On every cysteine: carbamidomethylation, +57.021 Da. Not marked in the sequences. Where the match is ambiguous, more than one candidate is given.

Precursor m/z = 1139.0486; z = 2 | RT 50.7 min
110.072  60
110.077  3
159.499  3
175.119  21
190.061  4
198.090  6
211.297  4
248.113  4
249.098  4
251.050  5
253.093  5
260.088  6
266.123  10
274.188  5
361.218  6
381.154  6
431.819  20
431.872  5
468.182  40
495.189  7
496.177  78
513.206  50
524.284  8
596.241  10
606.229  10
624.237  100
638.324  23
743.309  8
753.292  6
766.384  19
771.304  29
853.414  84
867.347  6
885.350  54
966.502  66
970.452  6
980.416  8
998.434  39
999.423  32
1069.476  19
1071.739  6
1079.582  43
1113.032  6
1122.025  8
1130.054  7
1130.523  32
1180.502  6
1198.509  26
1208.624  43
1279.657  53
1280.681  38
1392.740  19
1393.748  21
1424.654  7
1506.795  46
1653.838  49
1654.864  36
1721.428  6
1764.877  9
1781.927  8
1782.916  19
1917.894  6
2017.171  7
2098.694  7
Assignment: (+42.01)-GSGDHQFNLAEILSQNYSVR [99%]
Modifications: acetylation on the N-terminus
Elemental formula: C98H149N29O34
Calculated mass: 2276.0822 Da
Species: Homo sapiens
Ion assignments: 624.24 (b6), 853.41 (y7), 496.18 (b5), 966.50 (y8), 110.07 (imm(H)), 885.35 (b8), 1279.66 (y11), 1653.84 (y14), 1506.80 (y13), 1208.62 (y10), 1079.58 (y9), 468.18 (a5), 998.43 (b9), 1130.52 (precursor-NH3²⁺), 771.30 (b7), 1198.51 (b11), 638.32 (y5), 1393.75 (y12+i), 175.12 (y1), 1069.48 (b10), 766.38 (y6), 1392.74 (y12), 266.12 (HQ internal), 596.24 (a6), 606.23 (b6-H2O), 1764.88 (y15-NH3), 980.42 (b9-H2O), 743.31 (a7), 1781.93 (y15), 524.28 (y4), 1424.65 (b13), 1130.05 (precursor-H2O²⁺), 361.22 (y3), 867.35 (b8-H2O), 1180.50 (b11-H2O), 381.15 (DHQ internal), 753.29 (b7-H2O), 260.09 (SGD internal), 274.19 (y2), 253.09 (DH internal)

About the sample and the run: The biological source of the sample is Homo sapiens. Fragment ions were generated by HCD.